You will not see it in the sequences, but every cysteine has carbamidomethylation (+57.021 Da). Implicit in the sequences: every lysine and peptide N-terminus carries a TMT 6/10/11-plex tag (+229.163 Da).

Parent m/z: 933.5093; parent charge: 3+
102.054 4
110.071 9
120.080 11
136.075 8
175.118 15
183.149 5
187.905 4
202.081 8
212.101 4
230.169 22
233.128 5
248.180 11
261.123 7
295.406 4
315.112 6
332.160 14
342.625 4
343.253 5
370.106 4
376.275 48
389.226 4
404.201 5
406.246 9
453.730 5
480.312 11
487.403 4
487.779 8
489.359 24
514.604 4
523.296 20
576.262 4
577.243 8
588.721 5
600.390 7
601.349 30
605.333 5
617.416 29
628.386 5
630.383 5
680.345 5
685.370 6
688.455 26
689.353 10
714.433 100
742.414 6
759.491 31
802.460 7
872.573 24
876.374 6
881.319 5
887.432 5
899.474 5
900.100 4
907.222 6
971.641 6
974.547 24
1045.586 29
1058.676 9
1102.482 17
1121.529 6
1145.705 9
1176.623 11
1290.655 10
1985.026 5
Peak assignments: 376.275 y1+, 489.359 y2+, 617.416 y3+, 688.455 y4+, 759.491 y5+, 872.573 y6+, 971.641 y7+, 1058.676 y8+, 1145.705 y9+, 601.349 b4+, 714.433 b5+, 974.547 b7+, 1045.586 b8+, 1176.623 b9+, 600.390 y3-NH3+, 202.081 internal-NS, 233.128 internal-PY-CO, 261.123 internal-PY, 332.160 internal-PYA, 577.243 internal-PYAMN, 102.054 E immonium, 120.080 F immonium, 136.075 Y immonium, 230.169 cleaved tag
Best hit: AQTALPYAMNSEFSSVLAAQLK
Reliability: almost certain, 99%
Formula: C120[13C]8H206N28[15N]2O37S | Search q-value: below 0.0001 | Protein: Vesicle-associated membrane protein 7 (VAMP7, A0ABI7VRH0) | Taxon: Felis catus

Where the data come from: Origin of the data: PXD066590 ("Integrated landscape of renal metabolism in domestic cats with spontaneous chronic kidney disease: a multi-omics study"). organism=Felis catus. The sample: material: kidney cortex. The protease here was trypsin. The instrument was Orbitrap Fusion Lumos.